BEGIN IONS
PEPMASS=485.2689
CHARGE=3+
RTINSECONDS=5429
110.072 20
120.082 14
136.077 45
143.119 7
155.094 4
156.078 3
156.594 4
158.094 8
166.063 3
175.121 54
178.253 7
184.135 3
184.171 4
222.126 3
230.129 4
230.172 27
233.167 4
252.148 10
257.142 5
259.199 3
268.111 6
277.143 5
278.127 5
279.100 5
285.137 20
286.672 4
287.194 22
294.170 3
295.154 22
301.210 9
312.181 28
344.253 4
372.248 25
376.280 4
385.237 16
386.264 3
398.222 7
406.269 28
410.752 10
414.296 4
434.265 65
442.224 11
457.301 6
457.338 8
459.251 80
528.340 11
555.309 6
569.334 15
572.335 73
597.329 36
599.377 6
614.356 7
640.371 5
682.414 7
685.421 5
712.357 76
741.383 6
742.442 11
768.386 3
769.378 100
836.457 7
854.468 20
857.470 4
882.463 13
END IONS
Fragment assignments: H immonium 110.072, F immonium 120.082, Y immonium 136.077, y2 2+ 156.594, y1-NH3 158.094, y1 175.121, y3 2+ 230.129, intact tag 230.172, internal FH-CO 257.142, a1 259.199, internal YD 279.100, internal FH 285.137, y4 2+ 286.672, b1 287.194, y2-H2O 294.170, y2-NH3 295.154, y2 312.181, internal IFH 398.222, a2 406.269, b2 434.265, y3-NH3 442.224, y3 459.251, y4-NH3 555.309, a3 569.334, y4 572.335, b3 597.329, y5 685.421, b4 712.357, a5 741.383, y6 742.442, b5 769.378, a6 854.468, y7 857.470, b6 882.463
Interpretation: [TMT6plex]-GFYDGIIFHR
Estimated confidence: near certain, 99%
Formula: C67[13C]4H101N16[15N]O16; Precursor mass error: +9.1 ppm; Intensity explained: 81%; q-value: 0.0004; Protein match: Peptidyl-prolyl cis-trans isomerase (Dhaf_2997, B8FYU7); Species: Desulfitobacterium hafniense; Observed mass: 1452.785 Da

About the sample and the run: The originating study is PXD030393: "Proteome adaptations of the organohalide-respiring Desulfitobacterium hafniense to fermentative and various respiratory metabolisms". The sample was sourced from Desulfitobacterium hafniense DCB-2. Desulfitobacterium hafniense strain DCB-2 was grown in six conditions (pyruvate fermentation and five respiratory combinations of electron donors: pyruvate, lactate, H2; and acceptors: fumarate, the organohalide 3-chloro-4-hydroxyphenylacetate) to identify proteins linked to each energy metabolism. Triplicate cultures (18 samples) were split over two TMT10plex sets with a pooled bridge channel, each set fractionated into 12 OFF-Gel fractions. Recorded for this sample: strain: DCB-2; material: cells; extract: OFF-Gel peptide fraction; fraction: 12. Enzyme used for proteolysis: trypsin. Spectra were recorded on Orbitrap Fusion Lumos using HCD fragmentation.